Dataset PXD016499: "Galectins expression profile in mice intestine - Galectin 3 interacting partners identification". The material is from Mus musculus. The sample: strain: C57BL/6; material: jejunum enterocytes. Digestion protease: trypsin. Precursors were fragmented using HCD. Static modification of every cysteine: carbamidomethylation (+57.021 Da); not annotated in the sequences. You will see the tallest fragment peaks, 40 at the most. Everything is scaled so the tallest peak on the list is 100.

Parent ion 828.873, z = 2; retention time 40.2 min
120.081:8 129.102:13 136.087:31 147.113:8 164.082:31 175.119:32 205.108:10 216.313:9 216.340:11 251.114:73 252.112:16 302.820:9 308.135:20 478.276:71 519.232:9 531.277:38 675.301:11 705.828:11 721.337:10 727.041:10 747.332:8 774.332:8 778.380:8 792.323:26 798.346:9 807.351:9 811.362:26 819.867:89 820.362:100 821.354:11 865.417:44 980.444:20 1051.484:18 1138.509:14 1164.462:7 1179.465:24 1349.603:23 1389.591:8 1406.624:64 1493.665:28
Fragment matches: {"y(1) +R": 175.119, "y(4) +GFV": 478.276, "y(7) +AND": 778.380, "y(8) +S": 865.417, "y(9) +D": 980.444, "y(10) +A": 1051.484, "y(11) +S": 1138.509, "y(13) +PN": 1349.603, "y(13)^2+": 675.301, "y(14) +G": 1406.624, "y(15) +S": 1493.665, "y(15)^2+": 747.332, "b(1) +[Delta:H(2)C(2)]-H": 164.082, "b(2) +S": 251.114, "b(3) +G": 308.135, "b(5) +PN": 519.232, "b(8) +SAD": 792.323, "b(12)": 1179.465, "y(14)-17": 1389.591, "a(1)": 136.087, "parent-18^2+": 819.867, "parent-17^2+": 820.362, "imm(F)": 120.081}
Call: [Delta:H(2)C(2)]-HSGPNSADSANDGFVR
Reliability: fair
Measured neutral mass: 1655.731 Da